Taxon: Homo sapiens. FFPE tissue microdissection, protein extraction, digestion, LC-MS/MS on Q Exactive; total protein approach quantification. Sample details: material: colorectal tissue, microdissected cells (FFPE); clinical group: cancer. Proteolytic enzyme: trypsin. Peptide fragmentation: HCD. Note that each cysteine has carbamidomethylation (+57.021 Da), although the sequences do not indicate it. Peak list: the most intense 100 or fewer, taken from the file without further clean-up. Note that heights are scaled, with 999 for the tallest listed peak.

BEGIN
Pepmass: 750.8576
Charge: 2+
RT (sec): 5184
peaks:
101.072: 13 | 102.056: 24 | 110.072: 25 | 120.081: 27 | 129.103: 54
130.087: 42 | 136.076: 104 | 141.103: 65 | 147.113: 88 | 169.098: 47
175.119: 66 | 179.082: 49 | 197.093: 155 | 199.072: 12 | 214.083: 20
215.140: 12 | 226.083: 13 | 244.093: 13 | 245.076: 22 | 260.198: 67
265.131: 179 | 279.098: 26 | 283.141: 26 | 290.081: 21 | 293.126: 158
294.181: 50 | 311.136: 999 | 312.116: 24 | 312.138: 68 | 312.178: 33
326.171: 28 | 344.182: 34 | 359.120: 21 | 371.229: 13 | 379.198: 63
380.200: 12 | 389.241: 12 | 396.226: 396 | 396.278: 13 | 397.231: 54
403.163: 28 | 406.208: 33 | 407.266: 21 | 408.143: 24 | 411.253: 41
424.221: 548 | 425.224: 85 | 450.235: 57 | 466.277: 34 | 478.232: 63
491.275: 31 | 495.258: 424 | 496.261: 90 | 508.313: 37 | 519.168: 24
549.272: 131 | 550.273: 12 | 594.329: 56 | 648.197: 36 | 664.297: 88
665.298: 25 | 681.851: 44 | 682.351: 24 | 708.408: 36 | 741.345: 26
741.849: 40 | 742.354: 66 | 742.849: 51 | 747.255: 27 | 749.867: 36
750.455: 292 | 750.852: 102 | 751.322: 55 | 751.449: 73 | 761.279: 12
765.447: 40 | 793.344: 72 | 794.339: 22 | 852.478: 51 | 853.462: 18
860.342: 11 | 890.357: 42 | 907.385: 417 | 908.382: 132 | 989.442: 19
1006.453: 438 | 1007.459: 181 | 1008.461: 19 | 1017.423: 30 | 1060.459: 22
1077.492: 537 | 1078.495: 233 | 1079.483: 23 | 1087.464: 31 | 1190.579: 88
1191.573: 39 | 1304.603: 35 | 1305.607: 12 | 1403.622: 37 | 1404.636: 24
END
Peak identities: 102.056 (immonium E), 129.103 (y1-H2O), 130.087 (y1-NH3), 147.113 (y1), 169.098 (a2), 179.082 (b2-H2O), 197.093 (b2), 226.083 (int(NE-H2O)), 244.093 (int(NE)), 245.076 (int(ED)), 260.198 (y2), 283.141 (a3), 290.081 (int(CE)), 293.126 (b3-H2O), 311.136 (b3), 312.138 (b3 13C), 359.120 (int(NED)), 371.229 (y3-H2O), 389.241 (y3), 396.226 (a4), 397.231 (a4 13C), 403.163 (int(CEL)), 406.208 (b4-H2O), 424.221 (b4), 425.224 (b4 13C), 478.232 (b5-NH3), 495.258 (b5), 496.261 (b5 13C), 549.272 (y4), 550.273 (y4 13C), 594.329 (b6), 664.297 (y5), 665.298 (y5 13C), 741.849 (parent-H2O^2), 742.354 (parent-H2O^2 13C), 750.852 (parent^2), 793.344 (y6), 890.357 (y7-NH3), 907.385 (y7), 908.382 (y7 13C), 1006.453 (y8), 1007.459 (y8 13C), 1008.461 (y8 13C2), 1060.459 (y9-NH3), 1077.492 (y9), 1078.495 (y9 13C), 1190.579 (y10), 1191.573 (y10 13C)
What it could be:
  [Acetyl]-PGNLAVNEDCELK, 99%
Mods: acetylation on the N-terminus
Precursor mass error: +5.4 ppm
Intensity explained: 75%
Backbone bonds with an ion: 11 of 12